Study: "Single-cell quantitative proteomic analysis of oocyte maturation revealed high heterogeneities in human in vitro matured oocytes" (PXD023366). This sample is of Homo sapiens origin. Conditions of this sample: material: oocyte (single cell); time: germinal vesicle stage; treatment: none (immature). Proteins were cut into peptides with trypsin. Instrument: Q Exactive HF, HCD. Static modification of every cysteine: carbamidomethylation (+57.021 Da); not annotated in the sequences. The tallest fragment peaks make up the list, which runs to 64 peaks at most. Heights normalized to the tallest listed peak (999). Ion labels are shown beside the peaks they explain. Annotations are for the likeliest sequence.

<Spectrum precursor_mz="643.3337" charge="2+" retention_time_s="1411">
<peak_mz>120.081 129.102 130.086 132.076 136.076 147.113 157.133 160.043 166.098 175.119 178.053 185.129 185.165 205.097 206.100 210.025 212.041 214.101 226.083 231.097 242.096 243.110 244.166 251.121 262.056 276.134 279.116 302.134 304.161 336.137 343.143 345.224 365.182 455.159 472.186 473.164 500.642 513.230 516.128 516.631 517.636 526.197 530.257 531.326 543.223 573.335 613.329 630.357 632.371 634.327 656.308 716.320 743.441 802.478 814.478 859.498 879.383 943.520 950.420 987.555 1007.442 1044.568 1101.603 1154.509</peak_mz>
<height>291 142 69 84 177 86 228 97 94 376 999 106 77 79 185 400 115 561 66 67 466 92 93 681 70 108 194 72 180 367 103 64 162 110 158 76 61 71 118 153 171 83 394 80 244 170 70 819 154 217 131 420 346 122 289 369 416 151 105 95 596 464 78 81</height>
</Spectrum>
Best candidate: unknown